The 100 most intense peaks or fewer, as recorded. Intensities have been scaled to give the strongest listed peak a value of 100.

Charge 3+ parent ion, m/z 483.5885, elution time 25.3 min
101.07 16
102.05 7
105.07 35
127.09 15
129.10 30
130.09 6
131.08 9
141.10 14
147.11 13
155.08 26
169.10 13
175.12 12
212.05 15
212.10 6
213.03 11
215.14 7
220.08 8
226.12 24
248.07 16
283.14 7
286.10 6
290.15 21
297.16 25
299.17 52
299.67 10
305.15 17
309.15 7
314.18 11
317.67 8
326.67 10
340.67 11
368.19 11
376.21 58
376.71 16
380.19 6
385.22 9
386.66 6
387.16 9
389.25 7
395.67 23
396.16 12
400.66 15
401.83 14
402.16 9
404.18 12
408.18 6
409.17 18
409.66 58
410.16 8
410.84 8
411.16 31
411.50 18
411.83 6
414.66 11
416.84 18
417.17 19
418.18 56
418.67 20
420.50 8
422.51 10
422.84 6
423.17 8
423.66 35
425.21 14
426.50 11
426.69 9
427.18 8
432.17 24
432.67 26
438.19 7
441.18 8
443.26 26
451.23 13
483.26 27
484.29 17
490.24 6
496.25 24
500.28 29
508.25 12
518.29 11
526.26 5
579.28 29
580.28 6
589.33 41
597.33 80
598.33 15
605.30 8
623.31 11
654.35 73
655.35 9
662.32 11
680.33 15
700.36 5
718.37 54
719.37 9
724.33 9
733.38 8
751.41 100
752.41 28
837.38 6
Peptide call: APQAQTTPGPGPAGAK (90%)
Modified residues: none; Molecular formula: C62H101N19O21; Calculated mass: 1447.7419 Da; Intensity explained: 43%; Cleavages seen: 10 of 15
Matched peaks: imm Q (101.07), y(1)-H2O (129.10), y(1)-NH3 (130.09), a(2) (141.10), y(1) (147.11), b(2) (169.10), internal-GPG (212.10), internal-GPA (226.12), internal-GPAG (283.14), b(3) (297.16), y(7) 2+ (299.17), y(7) 2+ M+1 (299.67), internal-PGPG (309.15), b(4) (368.19), y(9) 2+ (376.21), y(9) 2+ M+1 (376.71), internal-PGPAG (380.19), internal-PQAQ (425.21), y(5) (443.26), internal-PGPAGA (451.23), b(5) (496.25), y(6) (500.28), internal-PQAQT (526.26), b(6)-H2O (579.28), b(6)-H2O M+1 (580.28), y(7) (597.33), y(7) M+1 (598.33), y(8) (654.35), y(8) M+1 (655.35), b(7)-H2O (680.33), y(9) (751.41), y(9) M+1 (752.41)

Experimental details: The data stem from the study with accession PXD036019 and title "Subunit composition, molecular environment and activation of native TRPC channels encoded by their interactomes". Organisms in this study: Mus musculus and Rattus norvegicus. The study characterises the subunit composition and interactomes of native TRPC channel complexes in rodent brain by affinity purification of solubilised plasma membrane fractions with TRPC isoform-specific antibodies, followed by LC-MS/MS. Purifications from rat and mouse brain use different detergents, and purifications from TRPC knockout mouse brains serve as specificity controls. Experimental condition: material: brain plasma membrane-enriched fraction; genotype: TRPC1 knockout; treatment: affinity purification with anti-TRPC1 antibodies (1A+1B); extract: solubilised in ComplexioLyte CL-91. The peptides come from proteins digested with trypsin.